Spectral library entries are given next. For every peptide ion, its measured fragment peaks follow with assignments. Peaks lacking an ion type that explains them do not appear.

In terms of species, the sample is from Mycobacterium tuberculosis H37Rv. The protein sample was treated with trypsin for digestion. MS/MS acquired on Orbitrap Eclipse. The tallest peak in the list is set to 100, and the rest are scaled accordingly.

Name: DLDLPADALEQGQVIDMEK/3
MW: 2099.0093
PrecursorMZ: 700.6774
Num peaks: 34
129.10 14 y(1)-H2O
130.09 7 y(1)-NH3
147.11 15 y(1)
201.12 100 a(2)
229.12 38 b(2)
258.11 6 internal-ADA
258.14 5 y(2)-H2O
276.16 10 y(2)
284.12 35 internal-PAD
285.16 7 internal-GQV
314.14 5 internal-QGQ
326.13 7 b(3)-H2O
326.17 7 internal-DLP
344.15 100 b(3)
355.16 35 internal-PADA
407.20 19 y(3)
457.23 12 b(4)
468.25 16 internal-PADAL
515.25 7 y(9)-H2O++
522.22 34 y(4)
597.29 13 internal-PADALE
635.31 39 y(5)
734.38 26 y(6)
811.39 13 b(8)
822.41 19 y(15)++
845.40 5 y(7)-NH3
919.45 53 y(8)
924.47 8 b(9)
1030.49 18 y(9)-NH3
1047.51 22 y(9)
1158.55 7 y(10)-H2O
1176.56 26 y(10)
1289.64 9 y(11)
1360.68 6 y(12)
How sure: almost certain, 99%

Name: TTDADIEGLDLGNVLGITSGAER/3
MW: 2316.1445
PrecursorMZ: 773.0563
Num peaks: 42
143.12 3 internal-GL-CO
171.11 2 internal-GL
175.10 4 a(2)
175.12 7 y(1)
185.09 3 b(2)-H2O
201.12 7 internal-DI-CO
203.10 5 b(2)
229.12 4 internal-DI
285.16 4 internal-LGN
286.14 4 internal-GLD
300.12 3 b(3)-H2O
318.13 7 b(3)
384.23 2 internal-LGNV
389.17 3 b(4)
400.18 3 internal-DLGN
403.15 3 internal-TDAD
415.18 6 internal-DADI
432.22 13 y(4)
486.18 8 b(5)-H2O
504.19 10 b(5)
519.25 20 y(5)
599.27 5 b(6)-H2O
602.28 3 y(6)-H2O
617.28 9 b(6)
620.30 41 y(6)
728.31 3 b(7)-H2O
733.38 19 y(7)
746.32 6 b(7)
785.34 3 b(8)-H2O
790.41 100 y(8)
803.34 6 b(8)
898.41 4 b(9)-H2O
903.49 65 y(9)
916.43 6 b(9)
1002.56 5 y(10)
1031.45 13 b(10)
1116.60 4 y(11)
1173.63 8 y(12)
1201.58 4 b(12)
1297.58 3 b(13)-H2O
1315.60 6 b(13)
1414.66 4 b(14)
How sure: almost certain, 99%

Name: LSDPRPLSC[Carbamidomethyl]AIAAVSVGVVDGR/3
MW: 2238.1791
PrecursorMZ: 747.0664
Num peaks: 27
157.13 12 internal-AI-CO
173.13 6 a(2)
175.12 18 y(1)
185.13 19 internal-AI
201.12 9 b(2)
232.14 35 y(2)
256.17 6 internal-AIA
347.17 8 y(3)
446.23 13 y(4)
545.30 18 y(5)
549.28 26 b(10)++
602.33 98 y(6)
605.82 18 b(11)++
641.34 27 b(12)++
676.85 23 b(13)++
701.39 39 y(7)
726.39 7 b(14)++
788.43 100 y(8)
887.50 43 y(9)
958.53 37 y(10)
995.52 20 b(20)-H2O++
1029.57 48 y(11)
1097.55 57 b(10)
1142.65 7 y(12)
1210.64 15 b(11)
1281.65 8 b(12)
1352.70 10 b(13)
How sure: almost certain, 99%

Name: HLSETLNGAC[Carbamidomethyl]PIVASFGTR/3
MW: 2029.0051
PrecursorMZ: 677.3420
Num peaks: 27
110.07 5 imm H
120.08 10 imm F
129.07 6 internal-GA
133.04 16 imm C(cam)
175.12 12 y(1)
183.15 36 internal-PI-CO
211.14 17 internal-PI
228.14 6 internal-LN
371.18 7 internal-C[Carbamidomethyl]PI
426.72 25 b(8)++
474.27 16 y(9)++
550.26 8 b(5)-H2O
554.29 9 y(10)++
567.29 16 y(5)
568.28 15 b(5)
638.33 39 y(6)
681.36 9 b(6)
737.40 48 y(7)
795.40 9 b(7)
850.47 24 y(8)
852.43 18 b(8)
906.44 11 b(9)-NH3
923.46 36 b(9)
947.53 100 y(9)
1066.48 8 b(10)-NH3
1083.50 20 b(10)
1107.56 13 y(10)
How sure: almost certain, 99%

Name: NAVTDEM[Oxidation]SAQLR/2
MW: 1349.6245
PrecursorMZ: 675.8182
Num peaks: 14
158.09 55 a(2)
175.12 52 y(1)
186.09 36 b(2)
268.13 13 b(3)-NH3
285.16 38 b(3)
288.20 16 y(2)
416.26 13 y(3)
721.36 19 y(6)
786.42 20 y(7)-CH4SO
850.42 21 y(7)
901.44 38 y(8)-CH4SO
965.44 23 y(8)
1002.49 100 y(9)-CH4SO
1066.48 76 y(9)
How sure: almost certain, 99%